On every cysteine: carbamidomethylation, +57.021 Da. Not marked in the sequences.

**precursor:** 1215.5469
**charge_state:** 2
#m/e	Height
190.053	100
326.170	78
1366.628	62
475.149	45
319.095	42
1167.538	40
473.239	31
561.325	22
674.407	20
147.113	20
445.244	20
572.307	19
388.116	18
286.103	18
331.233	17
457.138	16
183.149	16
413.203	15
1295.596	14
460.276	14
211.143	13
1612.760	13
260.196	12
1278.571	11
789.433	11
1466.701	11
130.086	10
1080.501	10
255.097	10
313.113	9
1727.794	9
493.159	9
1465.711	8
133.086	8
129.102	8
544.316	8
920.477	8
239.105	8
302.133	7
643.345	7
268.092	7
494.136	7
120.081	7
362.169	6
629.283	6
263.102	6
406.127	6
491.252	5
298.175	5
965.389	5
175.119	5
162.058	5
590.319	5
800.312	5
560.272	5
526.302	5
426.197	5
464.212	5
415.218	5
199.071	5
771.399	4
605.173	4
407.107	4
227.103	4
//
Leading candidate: (+42.01)-M(+15.99)ESSPLDFVAQSCMDLTEAIK (0.99)
Modified residues: acetylation on the N-terminus and oxidation on M1; Elemental formula: C102H164N24O38S3; Theoretical neutral mass: 2429.0801 Da; Matched intensity: 83%; Bond coverage: 19 of 20; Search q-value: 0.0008; Organism: Spodoptera frugiperda; Order taken from the database: P5-L6
Ion assignments: 147.113 (y1), 260.196 (y2), 331.233 (y3), 460.276 (y4), 561.325 (y5), 674.407 (y6), 789.433 (y7), 920.477 (y8), 1080.501 (y9), 1167.538 (y10), 1295.596 (y11), 1366.628 (y12), 1465.711 (y13), 1612.760 (y14), 1727.794 (y15), 190.053 (b1), 319.095 (b2), 406.127 (b3), 493.159 (b4), 965.389 (b8), 129.102 (y1-18), 130.086 (y1-17), 1278.571 (y11-17), 255.097 (b2-64), 388.116 (b3-18), 475.149 (b4-18), 800.312 (b7-18), 162.058 (a1), 183.149 (int. PL-28), 211.143 (int. PL), 263.102 (int. DF), 298.175 (int. SPL), 302.133 (int. TEA), 326.170 (int. PLD), 362.169 (int. DFV), 407.107 (int. CMD), 413.203 (int. SPLD), 415.218 (int. LTEA), 473.239 (int. PLDF), 494.136 (int. SCMD), 572.307 (int. PLDFV), 643.345 (int. PLDFVA), 120.081 (Imm-F)

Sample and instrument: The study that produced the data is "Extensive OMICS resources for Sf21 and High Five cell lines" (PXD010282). The study's record names Spodoptera frugiperda and Trichoplusia ni. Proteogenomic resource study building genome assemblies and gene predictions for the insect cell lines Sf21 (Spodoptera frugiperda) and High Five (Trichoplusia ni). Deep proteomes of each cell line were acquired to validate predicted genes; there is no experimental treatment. Recorded for this sample: strain: Sf21; material: cells; extract: tryptic peptides, high pH reversed-phase prefractionated; method: MaxQuant Andromeda peak list, HCD FTMS. For digestion, trypsin was used. Fragment m/z values are singly charged equivalents where a charge could be assigned, and as recorded otherwise.